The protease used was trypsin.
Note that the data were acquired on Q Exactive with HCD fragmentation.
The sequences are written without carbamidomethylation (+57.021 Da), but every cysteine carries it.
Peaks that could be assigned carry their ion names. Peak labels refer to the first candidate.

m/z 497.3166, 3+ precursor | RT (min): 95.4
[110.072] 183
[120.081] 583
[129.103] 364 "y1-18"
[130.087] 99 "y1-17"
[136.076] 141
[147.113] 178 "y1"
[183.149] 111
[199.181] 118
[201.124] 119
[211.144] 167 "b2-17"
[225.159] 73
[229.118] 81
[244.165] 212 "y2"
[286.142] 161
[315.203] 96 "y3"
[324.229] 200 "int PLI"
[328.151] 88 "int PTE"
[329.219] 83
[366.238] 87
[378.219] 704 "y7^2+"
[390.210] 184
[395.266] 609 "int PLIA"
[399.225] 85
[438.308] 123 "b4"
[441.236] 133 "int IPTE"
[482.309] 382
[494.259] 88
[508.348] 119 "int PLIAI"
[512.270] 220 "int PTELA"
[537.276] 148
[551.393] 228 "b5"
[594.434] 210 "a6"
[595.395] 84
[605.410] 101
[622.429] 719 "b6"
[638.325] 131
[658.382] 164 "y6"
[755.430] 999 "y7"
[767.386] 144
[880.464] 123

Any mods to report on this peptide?
No reportable modification.

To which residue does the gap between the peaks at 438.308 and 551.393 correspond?
A gap of 113.085 fits leucine or isoleucine (L/I), residue mass 113.084.

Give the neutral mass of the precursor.
Using (m/z − 1.00728) × 3, the mass is 1488.928 Da.

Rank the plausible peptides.
KVPLIAIPTELAPK
Reliability: 99%

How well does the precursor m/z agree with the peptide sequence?
A theoretical m/z of 497.3166 puts the error at 0.0 ppm.

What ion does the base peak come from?
Peak m/z 755.430 -> y7: the last 7 residues (PTELAPK), charge 1+.

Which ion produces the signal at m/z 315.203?
Ion y3 is the peak at m/z 315.203: the last 3 residues (APK), charge 1+.

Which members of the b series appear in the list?
b4, b5 and b6.